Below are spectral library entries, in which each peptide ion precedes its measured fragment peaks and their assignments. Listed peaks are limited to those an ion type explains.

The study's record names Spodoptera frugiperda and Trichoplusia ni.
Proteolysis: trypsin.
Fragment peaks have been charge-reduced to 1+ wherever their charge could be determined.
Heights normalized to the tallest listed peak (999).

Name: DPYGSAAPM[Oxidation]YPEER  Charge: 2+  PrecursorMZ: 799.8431
[136.076,928] <immonium Y>,
[169.097,45] <internal AP>,
[175.119,221] <y1>,
[185.092,427] <a2>,
[199.107,35] <internal PE-CO>,
[213.087,413] <b2>,
[221.092,46] <internal YG>,
[227.102,58] <internal PE>,
[233.128,238] <internal PY-CO>,
[245.095,53] <internal PM[Oxidation]>,
[261.123,167] <internal PY>,
[287.135,52] <y2-NH3>,
[304.161,230] <y2>,
[318.145,143] <internal PYG>,
[358.139,198] <b3-H2O>,
[376.149,165] <b3>,
[405.178,84] <a4>,
[408.157,34] <internal PM[Oxidation]Y>,
[433.170,138] <b4>,
[502.188,79] <b5-H2O>,
[513.230,98] <y4-NH3>,
[520.201,93] <b5>,
[530.257,263] <y4>,
[573.229,152] <b6-H2O>,
[591.239,124] <b6>,
[644.263,37] <b7-H2O>,
[662.276,128] <b7>,
[693.320,125] <y5>,
[776.354,39] <y6-CH4SO>,
[840.352,36] <y6>,
[873.409,999] <y7-CH4SO>,
[937.407,666] <y7>,
[944.445,328] <y8-CH4SO>,
[1008.445,198] <y8>,
[1015.483,271] <y9-CH4SO>,
[1079.482,120] <y9>,
[1102.517,210] <y10-CH4SO>,
[1159.538,542] <y11-CH4SO>,
[1166.511,99] <y10>,
[1223.535,236] <y11>,
[1322.600,181] <y12-CH4SO>
Assignment confidence: secure

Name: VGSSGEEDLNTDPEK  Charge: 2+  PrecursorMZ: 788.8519
[129.102,155] <a2>,
[130.086,74] <y1-NH3>,
[145.061,108] <internal GS>,
[147.076,54] <internal SS-CO>,
[147.113,190] <y1>,
[157.061,73] <internal SS-H2O>,
[157.097,324] <b2>,
[159.076,49] <internal GE-CO>,
[175.071,41] <internal SS>,
[187.071,154] <internal GE>,
[199.108,195] <internal PE-CO>,
[213.087,32] <internal DP>,
[216.099,31] <internal NT>,
[226.119,82] <b3-H2O>,
[227.103,296] <internal PE>,
[244.130,97] <b3>,
[258.145,78] <y2-H2O>,
[274.103,74] <internal SGE>,
[276.155,78] <y2>,
[313.153,73] <b4-H2O>,
[316.114,54] <internal GEE>,
[355.198,64] <y3-H2O>,
[373.208,999] <y3>,
[488.235,135] <y4>,
[589.278,116] <y5>,
[686.302,44] <y6-NH3>,
[703.326,229] <y6>,
[816.412,239] <y7>,
[931.437,230] <y8>,
[1042.467,80] <y9-H2O>,
[1060.479,255] <y9>,
[1171.510,32] <y10-H2O>,
[1189.522,97] <y10>,
[1228.530,52] <y11-H2O>,
[1246.544,206] <y11>,
[1333.575,91] <y12>,
[1477.626,69] <y14>
Assignment confidence: secure

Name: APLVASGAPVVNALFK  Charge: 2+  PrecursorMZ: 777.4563
[120.081,628] <immonium F>,
[129.102,278] <y1-H2O>,
[130.086,145] <y1-NH3>,
[141.102,499] <a2>,
[147.113,248] <y1>,
[169.097,821] <b2>,
[264.171,136] <b3-H2O>,
[282.182,999] <b3>,
[287.135,85] <internal ASGA>,
[294.181,245] <y2>,
[296.197,115] <internal PVV>,
[299.172,87] <internal NAL>,
[310.212,389] <internal PLV>,
[353.255,325] <a4>,
[381.250,404] <b4>,
[407.269,118] <y3>,
[410.241,111] <internal PVVN>,
[452.288,95] <b5>,
[478.302,102] <y4>,
[481.278,225] <internal PVVNA>,
[592.352,207] <y5>,
[594.363,88] <internal PVVNAL>,
[691.415,119] <y6>,
[887.536,522] <y8>,
[1015.594,204] <y10>,
[1102.626,381] <y11>,
[1173.662,420] <y12>,
[1272.738,104] <y13>
Assignment confidence: secure

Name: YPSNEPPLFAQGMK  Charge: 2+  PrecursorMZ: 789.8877
[120.081,173] <immonium F>,
[129.103,225] <y1-H2O>,
[130.087,111] <y1-NH3>,
[136.076,359] <immonium Y>,
[147.113,189] <y1>,
[157.097,55] <internal PS-CO>,
[185.092,109] <internal PS>,
[202.082,113] <internal SN>,
[216.098,79] <internal NE-CO>,
[233.129,195] <a2>,
[244.093,111] <internal NE>,
[261.124,159] <b2>,
[278.153,42] <y2>,
[281.125,62] <internal PSN-H2O>,
[299.136,110] <internal PSN>,
[308.197,55] <internal PPL>,
[335.175,88] <y3>,
[348.156,46] <b3>,
[428.178,191] <internal PSNE>,
[455.269,44] <internal PPLF>,
[463.234,63] <y4>,
[526.304,42] <internal PPLFA>,
[534.272,112] <y5>,
[563.245,66] <a5>,
[591.238,73] <b5>,
[654.358,76] <internal PPLFAQ>,
[681.340,129] <y6>,
[891.475,217] <y8>,
[988.529,999] <y9>,
[1099.558,54] <y10-H2O>,
[1318.656,64] <y12>
Assignment confidence: secure

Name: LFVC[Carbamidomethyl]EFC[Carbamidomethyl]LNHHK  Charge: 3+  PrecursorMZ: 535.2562
[110.072,399] <immonium H>,
[120.081,999] <immonium F>,
[129.102,324] <y1-H2O>,
[130.087,164] <y1-NH3>,
[133.043,113] <immonium C(cam)>,
[147.113,224] <y1>,
[233.165,300] <a2>,
[261.160,134] <b2>,
[266.161,73] <y2-H2O>,
[284.172,96] <y2>,
[421.233,69] <y3>,
[808.384,78] <y6>,
[955.454,95] <y7>
Assignment confidence: secure

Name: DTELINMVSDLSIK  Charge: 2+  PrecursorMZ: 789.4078
[129.102,824] <y1-H2O>,
[130.087,117] <y1-NH3>,
[147.113,238] <y1>,
[173.128,55] <internal LS-CO>,
[183.113,57] <internal LS-H2O>,
[189.087,222] <a2>,
[199.071,572] <b2-H2O>,
[199.180,98] <internal LI-CO>,
[201.124,112] <internal LS>,
[213.087,87] <internal TE-H2O>,
[215.139,134] <internal EL-CO>,
[217.082,338] <b2>,
[227.176,50] <internal LI>,
[228.134,112] <internal IN>,
[229.117,73] <internal DL>,
[231.097,84] <internal TE>,
[243.134,186] <internal EL>,
[246.091,105] <internal NM>,
[260.197,130] <y2>,
[316.150,58] <internal SDL>,
[328.114,999] <b3-H2O>,
[341.219,47] <internal LIN>,
[345.158,107] <internal NMV>,
[346.124,963] <b3>,
[347.228,254] <y3>,
[359.175,51] <internal INM>,
[403.184,50] <internal SDLS>,
[431.215,53] <a4>,
[441.197,170] <b4-H2O>,
[459.208,363] <b4>,
[460.312,235] <y4>,
[575.340,125] <y5>,
[662.371,361] <y6>,
[761.441,297] <y7>,
[892.484,202] <y8>,
[989.504,61] <y9-NH3>,
[1006.522,638] <y9>,
[1119.610,301] <y10>
Assignment confidence: secure